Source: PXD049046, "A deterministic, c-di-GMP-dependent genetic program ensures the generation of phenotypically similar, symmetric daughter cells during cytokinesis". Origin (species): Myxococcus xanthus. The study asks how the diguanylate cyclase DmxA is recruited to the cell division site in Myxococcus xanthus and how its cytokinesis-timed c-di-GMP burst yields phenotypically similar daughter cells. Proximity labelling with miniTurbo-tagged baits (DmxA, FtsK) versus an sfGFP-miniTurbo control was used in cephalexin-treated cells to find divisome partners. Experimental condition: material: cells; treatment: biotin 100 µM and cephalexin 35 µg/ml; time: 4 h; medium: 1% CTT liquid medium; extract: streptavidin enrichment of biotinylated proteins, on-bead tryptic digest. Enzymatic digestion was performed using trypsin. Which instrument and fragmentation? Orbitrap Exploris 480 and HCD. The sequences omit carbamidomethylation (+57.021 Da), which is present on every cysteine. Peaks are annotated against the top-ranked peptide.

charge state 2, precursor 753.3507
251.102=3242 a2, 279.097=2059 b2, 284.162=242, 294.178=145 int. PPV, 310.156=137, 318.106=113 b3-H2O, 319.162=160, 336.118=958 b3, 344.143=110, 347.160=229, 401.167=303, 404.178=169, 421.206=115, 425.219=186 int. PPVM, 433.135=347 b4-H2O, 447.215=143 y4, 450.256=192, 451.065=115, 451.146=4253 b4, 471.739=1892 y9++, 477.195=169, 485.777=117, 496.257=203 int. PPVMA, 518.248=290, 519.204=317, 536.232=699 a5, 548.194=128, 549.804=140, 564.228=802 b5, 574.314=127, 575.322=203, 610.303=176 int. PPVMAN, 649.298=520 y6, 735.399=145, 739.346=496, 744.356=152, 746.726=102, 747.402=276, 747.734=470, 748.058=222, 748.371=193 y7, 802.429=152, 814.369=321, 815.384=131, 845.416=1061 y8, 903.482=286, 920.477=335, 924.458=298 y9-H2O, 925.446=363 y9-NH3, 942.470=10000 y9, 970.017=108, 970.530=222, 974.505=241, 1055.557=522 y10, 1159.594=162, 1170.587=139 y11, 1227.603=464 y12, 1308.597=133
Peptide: DYGDIPPVMANEGK (almost certain)
Formula: C65H100N16O23S
Theoretical neutral mass: 1504.6868 Da
Precursor error: +0.0 ppm
Order not shown by the fragments: D1-Y2, M9-A10, N11-K14